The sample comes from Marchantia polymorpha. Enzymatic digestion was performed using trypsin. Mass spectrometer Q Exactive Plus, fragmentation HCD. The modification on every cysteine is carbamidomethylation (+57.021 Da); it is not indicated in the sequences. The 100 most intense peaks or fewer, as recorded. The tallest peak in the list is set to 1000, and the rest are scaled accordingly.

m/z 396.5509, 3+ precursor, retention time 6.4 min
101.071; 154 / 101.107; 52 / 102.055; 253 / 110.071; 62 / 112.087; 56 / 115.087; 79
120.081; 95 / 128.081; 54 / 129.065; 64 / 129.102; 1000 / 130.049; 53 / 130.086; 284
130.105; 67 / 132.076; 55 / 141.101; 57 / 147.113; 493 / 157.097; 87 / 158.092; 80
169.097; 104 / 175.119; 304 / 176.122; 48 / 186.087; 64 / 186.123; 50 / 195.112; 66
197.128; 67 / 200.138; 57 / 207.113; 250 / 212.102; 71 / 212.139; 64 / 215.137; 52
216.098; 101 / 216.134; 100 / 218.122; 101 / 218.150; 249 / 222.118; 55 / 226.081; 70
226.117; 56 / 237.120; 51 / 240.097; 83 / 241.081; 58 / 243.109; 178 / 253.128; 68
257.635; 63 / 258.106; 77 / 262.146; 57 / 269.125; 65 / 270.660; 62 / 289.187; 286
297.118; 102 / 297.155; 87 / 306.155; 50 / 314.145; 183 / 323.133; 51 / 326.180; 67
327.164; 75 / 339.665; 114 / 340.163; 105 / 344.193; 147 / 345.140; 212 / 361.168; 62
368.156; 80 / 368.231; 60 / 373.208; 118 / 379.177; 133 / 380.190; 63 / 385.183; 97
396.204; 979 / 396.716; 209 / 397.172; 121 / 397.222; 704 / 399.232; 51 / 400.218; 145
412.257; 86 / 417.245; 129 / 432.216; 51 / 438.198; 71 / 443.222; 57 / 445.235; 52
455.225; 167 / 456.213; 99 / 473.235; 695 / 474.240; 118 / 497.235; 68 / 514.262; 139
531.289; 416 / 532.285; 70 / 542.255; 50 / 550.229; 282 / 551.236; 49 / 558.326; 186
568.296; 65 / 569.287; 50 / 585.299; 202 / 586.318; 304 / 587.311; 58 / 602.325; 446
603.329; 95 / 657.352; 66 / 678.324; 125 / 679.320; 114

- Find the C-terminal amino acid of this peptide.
  Lysine, written K.

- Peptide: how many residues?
  It has 11 residues.

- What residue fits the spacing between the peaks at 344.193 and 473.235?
  The step is 129.042; glutamate (E) has residue mass 129.043 and matches it.

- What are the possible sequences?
  KSQELANQAAK (0.99)

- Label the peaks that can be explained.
  129.102 [y1-H2O]; 473.235 [b4]; 147.113 [y1]; 602.325 [y6]; 531.289 [y5]; 586.318 [b5]; 289.187 [y3]; 130.086 [y1-NH3]; 102.055 [immonium E]; 218.150 [y2]; 345.140 [int SQE]; 585.299 [y6-NH3]; 558.326 [a5]; 314.145 [int ANQ]; 455.225 [b4-H2O]; 101.071 [immonium Q]; 344.193 [b3]; 400.218 [y4-NH3]; 514.262 [y5-NH3]; 417.245 [y4]; 474.240 [b4+i]; 216.134 [b2]; 456.213 [b4-NH3]; 385.183 [int ANQA]; 603.329 [y6+i]; 327.164 [b3-NH3]; 130.105 [y1-H2O+i]; 326.180 [b3-H2O]; 657.352 [b6]; 257.635 [y5-NH3^2]; 200.138 [y2-H2O]; 101.107 [a1]; 399.232 [y4-H2O]; 237.120 [b4^2]; 569.287 [b5-NH3]